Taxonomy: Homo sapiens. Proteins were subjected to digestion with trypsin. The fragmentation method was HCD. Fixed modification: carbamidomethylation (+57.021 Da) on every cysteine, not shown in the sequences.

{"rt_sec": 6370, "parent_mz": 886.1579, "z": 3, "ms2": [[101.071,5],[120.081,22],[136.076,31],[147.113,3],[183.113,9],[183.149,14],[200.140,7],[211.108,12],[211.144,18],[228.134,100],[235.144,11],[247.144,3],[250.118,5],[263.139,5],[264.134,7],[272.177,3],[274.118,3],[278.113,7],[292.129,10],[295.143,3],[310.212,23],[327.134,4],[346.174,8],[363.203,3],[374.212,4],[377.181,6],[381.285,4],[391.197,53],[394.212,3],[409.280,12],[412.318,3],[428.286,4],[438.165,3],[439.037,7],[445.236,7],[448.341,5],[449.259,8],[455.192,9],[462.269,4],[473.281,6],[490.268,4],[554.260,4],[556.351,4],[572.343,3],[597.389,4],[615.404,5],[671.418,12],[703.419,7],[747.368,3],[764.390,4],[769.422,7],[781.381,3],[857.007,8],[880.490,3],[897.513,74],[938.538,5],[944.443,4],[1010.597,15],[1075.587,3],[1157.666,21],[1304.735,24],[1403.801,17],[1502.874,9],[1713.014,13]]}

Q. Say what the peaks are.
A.
ion	m/z
imm. Q	101.071
imm. F	120.081
imm. Y	136.076
y1	147.113
internal PI-28	183.149
a2	200.140
b2-17	211.108
internal PI	211.144
b2	228.134
internal YV-28	235.144
internal VF	247.144
internal NY-28	250.118
internal YV	263.139
internal QY-28	264.134
internal NY	278.113
internal QY	292.129
internal FF	295.143
internal PIV	310.212
internal YY	327.134
a3	363.203
internal NYV	377.181
b3	391.197
internal VFF	394.212
internal PIVV	409.280
y4	428.286
y8^2	449.259
internal QYY	455.192
a4	462.269
b4	490.268
internal YVQY	554.260
internal PIVVF	556.351
y6	671.418
internal PIVVFF	703.419
b6	781.381
y15^2	857.007
y8	897.513
y16^2	938.538
b7	944.443
y9	1010.597
y18-17^2	1075.587
y10	1157.666
y11	1304.735
y12	1403.801
y13	1502.874
y15	1713.014

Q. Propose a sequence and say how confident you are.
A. LNYVQYYPIVVFFIPESRPALK, 0.99

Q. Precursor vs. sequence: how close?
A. Using the theoretical m/z of 886.1561, one obtains an error of +2.0 ppm.

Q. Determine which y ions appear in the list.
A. y1, y4, y6, y8, y9, y10, y11, y12, y13, y15 and y16.

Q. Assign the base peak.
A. m/z 228.134 is b2: the first 2 residues (LN), charge 1+.

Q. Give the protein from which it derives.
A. Tight junction protein ZO-3 (TJP3, O95049), residues 686 to 707.